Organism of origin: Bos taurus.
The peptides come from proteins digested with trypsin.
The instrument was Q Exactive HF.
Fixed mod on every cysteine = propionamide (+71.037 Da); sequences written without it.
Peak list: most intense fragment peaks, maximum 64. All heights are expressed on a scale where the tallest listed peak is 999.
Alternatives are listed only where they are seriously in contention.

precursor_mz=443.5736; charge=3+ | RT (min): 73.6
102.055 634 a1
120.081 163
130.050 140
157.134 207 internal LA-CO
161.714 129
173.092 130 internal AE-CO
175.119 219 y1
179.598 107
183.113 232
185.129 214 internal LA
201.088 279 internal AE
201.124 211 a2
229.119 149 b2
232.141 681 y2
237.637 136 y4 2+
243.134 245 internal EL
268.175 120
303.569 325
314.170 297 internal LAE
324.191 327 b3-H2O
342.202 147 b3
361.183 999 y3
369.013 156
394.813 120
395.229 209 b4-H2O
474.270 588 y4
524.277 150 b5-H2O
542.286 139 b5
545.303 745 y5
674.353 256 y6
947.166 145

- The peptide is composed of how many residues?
  12 residues.

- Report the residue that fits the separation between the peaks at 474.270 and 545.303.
  The spacing of 71.033 matches alanine (A), whose residue mass is 71.037.

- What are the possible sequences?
  EVLAELEALEGR (99%)

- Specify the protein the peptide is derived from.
  Phosphoenolpyruvate carboxykinase [GTP], mitochondrial (PCK2, F1MDS3), residues 625 to 636 (other genes whose proteins hold it: 1).

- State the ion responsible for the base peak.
  At m/z 361.183: y3, corresponding to the last 3 residues (EGR), charge 1+.

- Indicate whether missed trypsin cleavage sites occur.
  Zero.